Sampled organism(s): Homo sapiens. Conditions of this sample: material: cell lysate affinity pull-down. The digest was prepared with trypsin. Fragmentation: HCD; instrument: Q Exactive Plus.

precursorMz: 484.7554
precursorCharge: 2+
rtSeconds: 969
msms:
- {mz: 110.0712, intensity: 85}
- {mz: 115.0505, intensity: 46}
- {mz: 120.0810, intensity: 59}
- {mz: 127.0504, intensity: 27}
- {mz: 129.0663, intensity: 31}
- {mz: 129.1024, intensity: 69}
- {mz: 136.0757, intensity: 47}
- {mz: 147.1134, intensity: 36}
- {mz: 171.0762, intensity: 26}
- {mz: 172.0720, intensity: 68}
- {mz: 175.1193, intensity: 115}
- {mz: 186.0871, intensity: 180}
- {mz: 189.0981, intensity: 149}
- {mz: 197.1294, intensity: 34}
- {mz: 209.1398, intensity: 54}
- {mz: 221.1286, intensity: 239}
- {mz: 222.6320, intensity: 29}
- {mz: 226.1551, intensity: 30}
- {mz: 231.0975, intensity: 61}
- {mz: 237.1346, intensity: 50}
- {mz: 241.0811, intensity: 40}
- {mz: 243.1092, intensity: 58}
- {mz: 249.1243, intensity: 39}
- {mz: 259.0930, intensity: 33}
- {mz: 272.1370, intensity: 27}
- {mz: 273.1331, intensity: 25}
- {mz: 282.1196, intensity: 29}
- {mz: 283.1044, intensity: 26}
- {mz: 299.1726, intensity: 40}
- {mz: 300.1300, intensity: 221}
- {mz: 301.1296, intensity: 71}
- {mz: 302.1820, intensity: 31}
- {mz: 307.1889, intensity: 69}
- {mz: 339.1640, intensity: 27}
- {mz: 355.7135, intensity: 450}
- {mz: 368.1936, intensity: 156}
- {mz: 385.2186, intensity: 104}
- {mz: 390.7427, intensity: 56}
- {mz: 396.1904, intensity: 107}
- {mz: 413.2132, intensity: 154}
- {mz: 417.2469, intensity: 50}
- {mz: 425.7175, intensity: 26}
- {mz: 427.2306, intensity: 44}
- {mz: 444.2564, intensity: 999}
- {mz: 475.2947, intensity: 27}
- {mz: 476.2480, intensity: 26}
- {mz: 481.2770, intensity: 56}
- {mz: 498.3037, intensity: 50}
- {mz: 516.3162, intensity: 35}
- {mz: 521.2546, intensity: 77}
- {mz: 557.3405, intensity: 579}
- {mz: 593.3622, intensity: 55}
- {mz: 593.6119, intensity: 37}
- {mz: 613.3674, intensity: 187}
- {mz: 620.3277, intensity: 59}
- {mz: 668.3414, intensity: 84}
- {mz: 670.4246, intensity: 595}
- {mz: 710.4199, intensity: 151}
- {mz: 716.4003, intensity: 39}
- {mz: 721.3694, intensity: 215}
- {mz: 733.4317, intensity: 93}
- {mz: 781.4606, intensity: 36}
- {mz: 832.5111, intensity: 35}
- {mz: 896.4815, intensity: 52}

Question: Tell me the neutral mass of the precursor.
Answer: 967.496 Da, where the mass equals 2 times (m/z − 1.00728).

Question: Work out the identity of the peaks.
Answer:
175.1193  y1
231.0975  a2
241.0811  b2-H2O
259.0930  b2
307.1889  y5++
355.7135  y6++
417.2469  y3
476.2480  parent-NH3++
498.3037  y4-H2O
516.3162  y4
613.3674  y5
710.4199  y6

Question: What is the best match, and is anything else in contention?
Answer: EEPPVLER
Probability correct: 0.98